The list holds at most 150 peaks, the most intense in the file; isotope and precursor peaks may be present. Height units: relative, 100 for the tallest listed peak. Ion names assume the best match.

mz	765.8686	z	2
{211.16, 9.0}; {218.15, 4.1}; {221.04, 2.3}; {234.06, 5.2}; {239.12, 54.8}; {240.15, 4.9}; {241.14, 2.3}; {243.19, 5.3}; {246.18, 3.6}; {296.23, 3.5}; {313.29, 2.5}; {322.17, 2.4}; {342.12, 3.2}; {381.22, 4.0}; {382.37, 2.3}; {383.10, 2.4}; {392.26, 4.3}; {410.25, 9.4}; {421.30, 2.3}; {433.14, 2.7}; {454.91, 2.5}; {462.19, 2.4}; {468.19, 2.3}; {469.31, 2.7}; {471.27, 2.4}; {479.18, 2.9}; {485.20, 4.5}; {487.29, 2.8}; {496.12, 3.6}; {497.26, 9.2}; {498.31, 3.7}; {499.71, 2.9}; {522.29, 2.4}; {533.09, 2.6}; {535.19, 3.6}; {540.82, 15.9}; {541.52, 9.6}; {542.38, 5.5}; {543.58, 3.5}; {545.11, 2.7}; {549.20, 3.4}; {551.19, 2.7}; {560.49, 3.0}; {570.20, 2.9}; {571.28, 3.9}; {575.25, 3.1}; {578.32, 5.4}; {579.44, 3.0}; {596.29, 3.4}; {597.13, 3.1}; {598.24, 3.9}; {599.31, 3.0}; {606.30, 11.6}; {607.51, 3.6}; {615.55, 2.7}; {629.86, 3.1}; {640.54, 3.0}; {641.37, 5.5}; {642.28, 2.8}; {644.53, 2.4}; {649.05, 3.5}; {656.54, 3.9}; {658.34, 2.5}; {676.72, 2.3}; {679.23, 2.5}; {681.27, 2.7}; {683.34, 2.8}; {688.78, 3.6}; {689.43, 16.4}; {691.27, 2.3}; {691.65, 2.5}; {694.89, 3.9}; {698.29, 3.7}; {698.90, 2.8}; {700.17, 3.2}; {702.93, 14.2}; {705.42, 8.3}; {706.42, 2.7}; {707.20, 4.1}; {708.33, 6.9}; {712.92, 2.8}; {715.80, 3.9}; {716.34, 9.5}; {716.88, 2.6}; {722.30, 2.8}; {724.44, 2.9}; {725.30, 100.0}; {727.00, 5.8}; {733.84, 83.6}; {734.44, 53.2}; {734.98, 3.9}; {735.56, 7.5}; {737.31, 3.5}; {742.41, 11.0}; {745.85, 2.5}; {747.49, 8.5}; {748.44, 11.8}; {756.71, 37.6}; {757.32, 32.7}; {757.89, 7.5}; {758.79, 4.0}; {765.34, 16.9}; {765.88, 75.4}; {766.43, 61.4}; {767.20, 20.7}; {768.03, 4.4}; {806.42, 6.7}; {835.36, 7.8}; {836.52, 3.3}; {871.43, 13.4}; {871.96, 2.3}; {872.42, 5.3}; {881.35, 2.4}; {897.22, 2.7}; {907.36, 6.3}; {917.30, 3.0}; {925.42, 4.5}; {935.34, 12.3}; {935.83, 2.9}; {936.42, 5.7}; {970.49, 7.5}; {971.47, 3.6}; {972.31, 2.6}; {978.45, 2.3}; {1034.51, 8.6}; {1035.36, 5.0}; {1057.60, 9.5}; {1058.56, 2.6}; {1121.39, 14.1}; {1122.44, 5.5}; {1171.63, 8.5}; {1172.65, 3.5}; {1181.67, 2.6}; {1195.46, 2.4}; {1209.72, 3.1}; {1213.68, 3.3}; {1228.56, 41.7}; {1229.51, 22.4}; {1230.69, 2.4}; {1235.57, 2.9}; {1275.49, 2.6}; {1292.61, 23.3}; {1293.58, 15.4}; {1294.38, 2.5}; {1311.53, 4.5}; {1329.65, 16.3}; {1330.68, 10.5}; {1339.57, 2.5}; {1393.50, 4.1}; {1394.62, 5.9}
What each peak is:
322.17  y2 +M[Oxidation]R
421.30  y3 +V
535.19  y4 +N
606.30  y5 +A
705.42  y6 +V
806.42  y7 +T
935.34  y8 +E
1034.51  y9 +V
1235.57  y11 +NS
1292.61  y12 +G
239.12  b2 +HT
410.25  b4 +GN
497.26  b5 +S
596.29  b6 +V
725.30  b7 +E
925.42  b9 +TV
221.04  b2-H2O
479.18  b5-H2O
578.32  b6-H2O
708.33  b7-NH3
907.36  b9-H2O
978.45  b10-H2O
1339.57  b13-NH3
211.16  a2
756.71  parent-H2O^2+
498.31  b5 isotope
706.42  y6 isotope
1035.36  y9 isotope
1293.58  y12 isotope
Proposed sequence: HTGNSVETVANVM[Oxidation]R
Confidence in the match: 99%
Close rivals: none in contention
Modified residues: oxidation on M13
Theoretical neutral mass: 1529.7256 Da
Matched intensity: 28%
Cleavages seen: 11 of 13
Residues the ladder does not order: H1-T2, M13-R14

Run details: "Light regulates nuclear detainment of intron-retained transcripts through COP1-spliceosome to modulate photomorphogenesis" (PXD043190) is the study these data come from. Sample origin: Arabidopsis thaliana. Recorded for this sample: genotype: DCS5 overexpression (YFP tag); treatment: immunoprecipitation bait DCS5 (YFP tag). Protein cleavage by trypsin. Spectra were recorded on Orbitrap Fusion using HCD fragmentation. Fragments were measured at unit resolution, so match them within 0.5 m/z.